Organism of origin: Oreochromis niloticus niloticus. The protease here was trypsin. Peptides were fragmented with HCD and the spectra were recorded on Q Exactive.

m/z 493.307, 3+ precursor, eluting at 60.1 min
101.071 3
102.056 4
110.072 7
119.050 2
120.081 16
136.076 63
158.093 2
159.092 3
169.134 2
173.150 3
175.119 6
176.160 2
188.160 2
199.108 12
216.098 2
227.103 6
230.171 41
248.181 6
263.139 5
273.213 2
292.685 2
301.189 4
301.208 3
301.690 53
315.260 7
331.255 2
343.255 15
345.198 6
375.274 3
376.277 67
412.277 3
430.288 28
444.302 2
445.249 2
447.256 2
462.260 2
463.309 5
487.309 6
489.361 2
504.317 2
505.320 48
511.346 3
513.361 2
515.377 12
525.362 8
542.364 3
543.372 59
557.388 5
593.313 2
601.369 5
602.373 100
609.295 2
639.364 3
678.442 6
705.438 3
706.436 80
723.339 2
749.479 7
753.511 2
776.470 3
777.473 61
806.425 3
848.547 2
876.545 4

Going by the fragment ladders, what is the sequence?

With a charge of 3+, the precursor at m/z 493.307 amounts to 1476.899 Da as a neutral molecule.

The y ions, taken from the C-terminus, build up from water plus a proton (19.018):
y1 376.277: +357.259 = K(+229.16)
y2 505.320: +129.043 = E
y3 602.373: +97.053 = P
Intact peptide (MH+) less the final y ion: 875.53 = a stretch that the mass alone does not identify

b ladder, starting at 1.007 for a proton, read from the N-terminus:
b1 343.255: +342.248 = L/I with the terminal +229.16
b2 430.288: +87.033 = S
b3 543.372: +113.084 = L/I
b4 706.436: +163.064 = Y
b5 777.473: +71.037 = A
b6 876.545: +99.072 = V
Last b ion to MH+ minus water: 583.35 = a stretch that the mass alone does not identify

The spectrum is assigned to [TMT6plex]-ISIYAVPEK[TMT6plex], calculated mass 1476.896 Da. Telling L from I takes more than these masses.

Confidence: firm
Matched peaks: {"376.277": "y1", "505.320": "y2", "602.373": "y3", "301.690": "y3²⁺", "343.255": "b1", "430.288": "b2", "543.372": "b3", "706.436": "b4", "777.473": "b5", "876.545": "b6", "487.309": "y2-H2O", "292.685": "y3-H2O²⁺", "412.277": "b2-H2O", "525.362": "b3-H2O", "315.260": "a1", "515.377": "a3", "678.442": "a4", "749.479": "a5", "848.547": "a6", "199.108": "int(PE-CO)", "227.103": "int(PE)", "102.056": "E immonium", "136.076": "Y immonium", "230.171": "whole tag"}